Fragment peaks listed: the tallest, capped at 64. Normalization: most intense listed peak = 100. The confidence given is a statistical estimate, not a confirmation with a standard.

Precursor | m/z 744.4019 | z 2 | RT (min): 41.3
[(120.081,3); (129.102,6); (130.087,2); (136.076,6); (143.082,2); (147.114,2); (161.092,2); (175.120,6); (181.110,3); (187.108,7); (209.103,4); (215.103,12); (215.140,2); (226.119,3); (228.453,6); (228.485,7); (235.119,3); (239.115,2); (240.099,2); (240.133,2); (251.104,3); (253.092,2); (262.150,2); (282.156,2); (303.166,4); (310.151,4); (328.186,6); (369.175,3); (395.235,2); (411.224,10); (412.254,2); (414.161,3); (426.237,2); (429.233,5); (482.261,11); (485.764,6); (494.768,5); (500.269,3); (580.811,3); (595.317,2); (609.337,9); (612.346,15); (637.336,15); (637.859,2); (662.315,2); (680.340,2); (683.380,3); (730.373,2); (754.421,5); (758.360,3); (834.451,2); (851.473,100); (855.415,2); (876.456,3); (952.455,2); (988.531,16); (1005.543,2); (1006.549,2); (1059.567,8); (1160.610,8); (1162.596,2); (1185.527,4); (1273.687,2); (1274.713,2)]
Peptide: DVLTAHPAAPGPVSR
Certainty: confident, 99%
Not ruled out: -
Molecular formula: C65H106N20O20
Calculated monoisotopic mass: 1486.7892 Da
Precursor mass error: +0.0 ppm
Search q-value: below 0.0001
Protein: SUN domain-containing protein 1 (SUN1, O94901)
Location: 196-210
Precursor neutral mass: 1486.789 Da
Fragment assignments:
m/z 851.473: y9+
m/z 988.531: y10+
m/z 637.336: b6+
m/z 612.346: y6+
m/z 215.103: b2+
m/z 482.261: b5-H2O+
m/z 411.224: b4-H2O+
m/z 609.337: a6+
m/z 1059.567: y11+
m/z 1160.610: y12+
m/z 187.108: a2+
m/z 485.764: y10-H2O++
m/z 175.120: y1+
m/z 328.186: b3+
m/z 754.421: y8+
m/z 429.233: b4+
m/z 494.768: y10++
m/z 310.151: internal TAH
m/z 209.103: internal AH
m/z 235.119: internal HP
m/z 500.269: b5+
m/z 876.456: b9+
m/z 226.119: internal APG
m/z 683.380: y7+
m/z 181.110: internal AH-CO
m/z 580.811: y12++
m/z 426.237: y9++
m/z 215.140: internal LT
m/z 595.317: y6-NH3+
m/z 834.451: y9-NH3+
m/z 143.082: internal AA
m/z 240.133: internal PAA
m/z 1273.687: y13+
m/z 262.150: y2+

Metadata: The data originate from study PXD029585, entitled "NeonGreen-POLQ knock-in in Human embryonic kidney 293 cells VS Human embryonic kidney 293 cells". Sample species: Homo sapiens. Nuclear extracts (5 mg) immunoprecipitated with mNeonGreen-Trap magnetic agarose beads, on-bead trypsin/LysC digestion, C18 StageTip desalting; label-free nanoLC-MS/MS on Orbitrap Exploris 480. Conditions of this sample: strain: HEK-293T; material: nuclear extract; extract: mNeonGreen-Trap immunoprecipitation. Digestion of the proteins employed trypsin. Setup: Orbitrap Exploris 480, HCD.